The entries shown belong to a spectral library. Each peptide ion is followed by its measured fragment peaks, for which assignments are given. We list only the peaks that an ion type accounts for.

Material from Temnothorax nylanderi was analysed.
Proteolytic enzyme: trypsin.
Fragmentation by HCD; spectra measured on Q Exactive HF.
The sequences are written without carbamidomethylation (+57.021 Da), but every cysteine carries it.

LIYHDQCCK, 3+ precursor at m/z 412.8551
Masse 129.1027 Int. 31 (y1-H2O)
Masse 130.0868 Int. 15 (y1-NH3)
Masse 133.0437 Int. 19 (imm. C(cam))
Masse 136.0761 Int. 52 (imm. Y)
Masse 147.1125 Int. 13 (y1)
Masse 199.1809 Int. 59 (a2)
Masse 253.0930 Int. 18 (int. HD)
Masse 301.1319 Int. 39 (int. YH)
Masse 307.1442 Int. 17 (y2)
Masse 424.1616 Int. 100 (y6++)
Masse 467.1740 Int. 13 (y3)
Masse 505.6953 Int. 20 (y7++)
Masse 578.2133 Int. 18 (y4-NH3)
Masse 595.2294 Int. 15 (y4)
Masse 710.2646 Int. 59 (y5)
Masse 847.3167 Int. 34 (y6)
ID confidence: high